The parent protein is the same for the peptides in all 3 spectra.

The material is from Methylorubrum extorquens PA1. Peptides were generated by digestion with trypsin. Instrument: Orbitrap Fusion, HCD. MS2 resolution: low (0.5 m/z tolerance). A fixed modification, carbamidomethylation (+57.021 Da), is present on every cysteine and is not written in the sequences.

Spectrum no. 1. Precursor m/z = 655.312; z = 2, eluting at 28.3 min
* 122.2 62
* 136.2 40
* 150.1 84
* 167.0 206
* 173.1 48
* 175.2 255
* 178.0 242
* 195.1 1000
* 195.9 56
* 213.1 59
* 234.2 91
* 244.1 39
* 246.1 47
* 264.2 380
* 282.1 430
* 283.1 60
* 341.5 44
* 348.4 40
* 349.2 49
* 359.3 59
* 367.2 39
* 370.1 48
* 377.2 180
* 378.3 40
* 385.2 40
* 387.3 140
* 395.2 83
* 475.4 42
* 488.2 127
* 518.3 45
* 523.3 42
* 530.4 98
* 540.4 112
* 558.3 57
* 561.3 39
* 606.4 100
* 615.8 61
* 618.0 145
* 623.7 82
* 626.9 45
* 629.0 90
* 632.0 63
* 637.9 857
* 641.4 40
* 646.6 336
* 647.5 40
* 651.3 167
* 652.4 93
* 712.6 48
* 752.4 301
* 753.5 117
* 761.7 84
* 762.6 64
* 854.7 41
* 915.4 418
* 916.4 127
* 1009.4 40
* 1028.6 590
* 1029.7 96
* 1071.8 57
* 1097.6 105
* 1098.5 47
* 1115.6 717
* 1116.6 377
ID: GHSLYTYTPDR (0.99)
What each peak is: y1 175.2 | y3 387.3 | y4 488.2 | y5 651.3 | y6 752.4 | y7 915.4 | y8 1028.6 | y9 1115.6 | y10^2+ 626.9 | b2 195.1 | b3 282.1 | b4 395.2 | b5 558.3 | y9-H2O 1097.6 | y10-H2O^2+ 618.0 | b3-H2O 264.2 | b4-H2O 377.2 | b5-H2O 540.4 | b6-H2O 641.4 | a2 167.0 | a4 367.2 | prec-H2O^2+ 646.6 | imm. Y 136.2 | b4-H2O 13C 378.3 | y5 13C 652.4 | y6 13C 753.5 | y7 13C 916.4 | y8 13C 1029.7 | y9 13C 1116.6

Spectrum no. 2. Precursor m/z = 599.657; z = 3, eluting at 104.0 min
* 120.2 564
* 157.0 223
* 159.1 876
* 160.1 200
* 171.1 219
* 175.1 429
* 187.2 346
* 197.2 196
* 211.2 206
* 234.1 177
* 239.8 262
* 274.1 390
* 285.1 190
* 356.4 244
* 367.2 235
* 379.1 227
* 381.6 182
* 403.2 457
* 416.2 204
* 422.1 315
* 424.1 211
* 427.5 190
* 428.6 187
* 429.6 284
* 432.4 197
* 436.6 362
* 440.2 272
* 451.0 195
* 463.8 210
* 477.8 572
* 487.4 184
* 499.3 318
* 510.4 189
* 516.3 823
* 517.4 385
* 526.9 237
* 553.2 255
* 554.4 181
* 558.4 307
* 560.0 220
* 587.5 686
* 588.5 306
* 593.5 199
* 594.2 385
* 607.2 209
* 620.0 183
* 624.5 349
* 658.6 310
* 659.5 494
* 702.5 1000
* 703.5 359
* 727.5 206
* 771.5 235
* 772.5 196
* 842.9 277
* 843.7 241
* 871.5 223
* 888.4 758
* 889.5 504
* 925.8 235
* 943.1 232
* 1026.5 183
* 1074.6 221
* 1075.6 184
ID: LGGPDLAVSVWDAIEVR (0.99)
What each peak is: y1 175.1 | y2 274.1 | y3 403.2 | y4 516.3 | y6 702.5 | y7 888.4 | y9 1074.6 | y16^2+ 842.9 | b2 171.1 | b5 440.2 | b6 553.2 | b7 624.5 | y1-H2O 157.0 | y7-NH3 871.5 | y5 or y10^2+ 587.5 | imm. W 159.1 | y4 13C 517.4 | y6 13C 703.5 | y7 13C 889.5 | y9 13C 1075.6

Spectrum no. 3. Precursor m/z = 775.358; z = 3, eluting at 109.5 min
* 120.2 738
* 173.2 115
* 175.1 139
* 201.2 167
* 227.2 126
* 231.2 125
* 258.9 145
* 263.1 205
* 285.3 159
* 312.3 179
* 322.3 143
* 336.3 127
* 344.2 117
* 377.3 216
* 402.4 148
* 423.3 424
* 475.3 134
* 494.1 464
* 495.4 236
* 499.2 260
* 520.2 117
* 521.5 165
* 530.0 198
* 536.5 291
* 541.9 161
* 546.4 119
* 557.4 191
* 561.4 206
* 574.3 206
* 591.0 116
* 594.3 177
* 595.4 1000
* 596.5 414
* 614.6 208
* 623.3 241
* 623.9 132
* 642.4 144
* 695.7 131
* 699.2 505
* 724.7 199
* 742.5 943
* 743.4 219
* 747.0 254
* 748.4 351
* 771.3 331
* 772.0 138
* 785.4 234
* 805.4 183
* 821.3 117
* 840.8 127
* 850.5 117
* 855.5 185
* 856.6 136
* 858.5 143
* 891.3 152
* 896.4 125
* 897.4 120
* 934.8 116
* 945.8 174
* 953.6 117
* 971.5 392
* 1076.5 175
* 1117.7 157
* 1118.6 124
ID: VTEEDPNFGSMFDLFTATFR (0.99)
What each peak is: y1 175.1 | y2 322.3 | y3 423.3 | y4 494.1 | y5 595.4 | y6 742.5 | y7 855.5 | y9 1117.7 | b2 201.2 | b5 574.3 | b7 785.4 | b10 1076.5 | b9-H2O 971.5 | b10-H2O^2+ 530.0 | a2 173.2 | imm. F 120.2 | y5 13C 596.5 | y6 13C 743.4 | y9 13C 1118.6

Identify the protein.
Glutathione synthetase (gshB, A0AAX3WL19).

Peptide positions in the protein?
GHSLYTYTPDR (33-43), VTEEDPNFGSMFDLFTATFR (173-192), LGGPDLAVSVWDAIEVR (295-311).

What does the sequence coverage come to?
48 of 320 amino acid residues (15%).